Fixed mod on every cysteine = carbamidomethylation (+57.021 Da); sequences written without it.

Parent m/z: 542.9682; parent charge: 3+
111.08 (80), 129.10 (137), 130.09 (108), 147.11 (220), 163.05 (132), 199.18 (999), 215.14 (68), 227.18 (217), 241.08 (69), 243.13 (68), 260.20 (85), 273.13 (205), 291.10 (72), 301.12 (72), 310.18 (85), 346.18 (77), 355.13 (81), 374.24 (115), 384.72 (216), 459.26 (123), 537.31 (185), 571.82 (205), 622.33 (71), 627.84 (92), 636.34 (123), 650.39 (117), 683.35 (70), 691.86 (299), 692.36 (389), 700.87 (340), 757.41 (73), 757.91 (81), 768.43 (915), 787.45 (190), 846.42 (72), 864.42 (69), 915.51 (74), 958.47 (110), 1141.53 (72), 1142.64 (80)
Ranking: {"LIEEGGLQHLYNIK": "99%"}
Formula: C74H119N19O22
Calculated mass: 1625.8777 Da
Share of listed intensity explained: 61%
Backbone bonds with an ion: 11 of 13
Neutral mass: 1625.883 Da
Fragment ions:
129.10,y1-H2O
130.09,y1-NH3
147.11,y1
199.18,a2
215.14,int(IE-CO)
227.18,b2
243.13,int(IE)
260.20,y2
374.24,y3
537.31,y4
571.82,y10++
636.34,y11++
650.39,y5
691.86,y12-H2O++
692.36,y12-H2O++ M+1
700.87,y12++
757.41,y13++
757.91,y13++ M+1
787.45,y6
915.51,y7
1142.64,y10

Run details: The sample was obtained from Homo sapiens. Acquired with HCD fragmentation.